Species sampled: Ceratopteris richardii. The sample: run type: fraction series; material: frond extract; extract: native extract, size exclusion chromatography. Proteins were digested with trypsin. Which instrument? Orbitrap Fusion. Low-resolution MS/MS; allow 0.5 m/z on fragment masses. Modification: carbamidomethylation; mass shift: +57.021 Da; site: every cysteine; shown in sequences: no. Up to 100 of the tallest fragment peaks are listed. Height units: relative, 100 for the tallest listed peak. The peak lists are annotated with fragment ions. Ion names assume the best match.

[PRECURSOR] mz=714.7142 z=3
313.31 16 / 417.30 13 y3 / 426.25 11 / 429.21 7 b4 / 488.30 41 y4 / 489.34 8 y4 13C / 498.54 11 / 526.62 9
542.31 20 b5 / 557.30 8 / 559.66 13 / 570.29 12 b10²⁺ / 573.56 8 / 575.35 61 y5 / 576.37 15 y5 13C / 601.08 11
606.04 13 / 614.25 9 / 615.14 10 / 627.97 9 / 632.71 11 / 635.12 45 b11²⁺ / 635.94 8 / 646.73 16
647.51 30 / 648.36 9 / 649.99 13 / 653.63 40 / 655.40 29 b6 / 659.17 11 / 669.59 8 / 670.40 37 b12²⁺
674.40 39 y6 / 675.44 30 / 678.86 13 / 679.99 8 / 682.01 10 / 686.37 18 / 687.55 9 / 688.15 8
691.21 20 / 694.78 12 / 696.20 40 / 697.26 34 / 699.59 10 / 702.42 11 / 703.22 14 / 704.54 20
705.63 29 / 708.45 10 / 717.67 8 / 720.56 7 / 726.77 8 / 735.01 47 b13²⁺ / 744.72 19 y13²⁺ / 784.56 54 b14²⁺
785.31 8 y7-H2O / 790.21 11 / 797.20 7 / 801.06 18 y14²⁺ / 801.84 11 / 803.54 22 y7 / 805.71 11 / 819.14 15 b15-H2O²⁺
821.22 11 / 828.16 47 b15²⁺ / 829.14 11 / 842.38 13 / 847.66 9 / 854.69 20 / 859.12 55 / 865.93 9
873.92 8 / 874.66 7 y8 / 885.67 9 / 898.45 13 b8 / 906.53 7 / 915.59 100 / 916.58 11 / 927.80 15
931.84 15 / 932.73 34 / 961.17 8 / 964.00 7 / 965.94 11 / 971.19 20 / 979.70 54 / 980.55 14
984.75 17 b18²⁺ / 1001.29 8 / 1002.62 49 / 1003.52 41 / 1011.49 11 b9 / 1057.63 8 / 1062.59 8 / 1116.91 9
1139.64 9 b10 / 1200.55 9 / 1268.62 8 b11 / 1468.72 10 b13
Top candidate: VLTDLIQDLQEAEVSAEIR (confident)
Calculated mass: 2141.1216 Da | Bonds covered: 13 of 18 | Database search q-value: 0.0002 | Species: Ceratopteris richardii | Observed mass: 2141.121 Da